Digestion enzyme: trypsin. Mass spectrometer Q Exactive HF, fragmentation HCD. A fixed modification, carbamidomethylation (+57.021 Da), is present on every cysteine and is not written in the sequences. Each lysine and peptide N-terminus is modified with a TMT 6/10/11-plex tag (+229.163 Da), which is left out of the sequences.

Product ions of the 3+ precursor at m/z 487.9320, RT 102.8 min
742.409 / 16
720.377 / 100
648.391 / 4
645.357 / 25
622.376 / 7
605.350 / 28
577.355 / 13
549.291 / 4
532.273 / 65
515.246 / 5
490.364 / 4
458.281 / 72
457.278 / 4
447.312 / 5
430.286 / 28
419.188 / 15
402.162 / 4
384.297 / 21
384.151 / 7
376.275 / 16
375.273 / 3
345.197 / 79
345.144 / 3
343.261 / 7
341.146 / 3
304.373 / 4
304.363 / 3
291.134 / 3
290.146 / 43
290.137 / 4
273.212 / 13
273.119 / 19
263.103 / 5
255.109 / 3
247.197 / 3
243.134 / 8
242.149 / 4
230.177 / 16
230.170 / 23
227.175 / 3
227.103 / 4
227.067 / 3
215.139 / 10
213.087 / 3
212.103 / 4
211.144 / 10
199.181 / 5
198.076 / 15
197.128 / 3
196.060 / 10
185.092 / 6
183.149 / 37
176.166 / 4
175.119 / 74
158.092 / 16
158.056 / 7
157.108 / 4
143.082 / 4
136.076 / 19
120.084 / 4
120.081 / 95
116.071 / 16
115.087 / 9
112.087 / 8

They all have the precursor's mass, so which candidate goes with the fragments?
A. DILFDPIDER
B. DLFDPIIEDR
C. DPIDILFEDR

Option: B; peptide: DLFDPIIEDR. Matched b and y ions per candidate: 5 for A, 10 for B and 4 for C.

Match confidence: confident
Peak annotations: 720.38 is b4; 120.08 is F immonium; 345.20 is b1; 175.12 is y1; 458.28 is b2; 532.27 is y4; 290.15 is y2; 183.15 is int(PI-CO); 605.35 is b3; 430.29 is a2; 645.36 is y5; 230.17 is cleaved tag; 273.12 is y2-NH3; 742.41 is y6; 158.09 is y1-NH3; 419.19 is y3; 577.36 is a3; 215.14 is int(IE-CO); 211.14 is int(PI); 112.09 is R-NH3 immonium; 243.13 is int(IE); 185.09 is int(DP-CO); 199.18 is int(II-CO); 263.10 is int(FD); 515.25 is y4-NH3; 402.16 is y3-NH3; 157.11 is y1-H2O; 227.18 is int(II); 213.09 is int(DP)